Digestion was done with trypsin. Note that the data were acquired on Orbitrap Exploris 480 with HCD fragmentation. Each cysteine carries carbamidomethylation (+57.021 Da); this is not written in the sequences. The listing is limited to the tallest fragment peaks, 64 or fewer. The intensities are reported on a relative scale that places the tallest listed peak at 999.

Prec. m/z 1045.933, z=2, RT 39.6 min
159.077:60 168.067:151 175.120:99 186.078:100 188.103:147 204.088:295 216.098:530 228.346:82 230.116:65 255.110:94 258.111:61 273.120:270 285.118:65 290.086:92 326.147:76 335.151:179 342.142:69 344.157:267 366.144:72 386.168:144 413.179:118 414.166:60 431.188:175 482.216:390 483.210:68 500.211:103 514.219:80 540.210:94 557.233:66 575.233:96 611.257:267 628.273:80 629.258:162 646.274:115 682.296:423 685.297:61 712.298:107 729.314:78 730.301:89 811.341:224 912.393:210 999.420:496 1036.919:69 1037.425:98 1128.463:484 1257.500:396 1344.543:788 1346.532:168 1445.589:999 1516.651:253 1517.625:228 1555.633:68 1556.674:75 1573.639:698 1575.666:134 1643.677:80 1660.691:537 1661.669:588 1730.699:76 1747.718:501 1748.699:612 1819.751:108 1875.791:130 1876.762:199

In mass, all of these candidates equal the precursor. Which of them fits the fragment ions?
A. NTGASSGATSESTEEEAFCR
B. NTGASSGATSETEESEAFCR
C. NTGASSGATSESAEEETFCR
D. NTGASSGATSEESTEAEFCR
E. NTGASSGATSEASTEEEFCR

(D)
b and y ions that find a matching peak: 21 for A, 20 for B, 20 for C, 24 for D and 20 for E.

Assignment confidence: 0.99
Interpreted peaks: 159.077 internal TG; 175.120 y1; 188.103 a2; 216.098 b2; 230.116 internal TGA; 255.110 b3-18; 273.120 b3; 326.147 b4-18; 335.151 y2; 344.157 b4; 413.179 b5-18; 414.166 b5-17; 431.188 b5; 482.216 y3; 500.211 b6-18; 557.233 b7-18; 575.233 b7; 611.257 y4; 628.273 b8-18; 629.258 y10^2+; 646.274 b8; 682.296 y5; 729.314 b9-18; 730.301 b9-17; 811.341 y6; 912.393 y7; 999.420 y8; 1036.919 prec-18^2+; 1037.425 prec-17^2+; 1128.463 y9; 1257.500 y10; 1344.543 y11; 1445.589 y12; 1516.651 y13; 1555.633 y14-18; 1573.639 y14; 1643.677 y15-17; 1660.691 y15; 1730.699 y16-17; 1747.718 y16; 1875.791 y18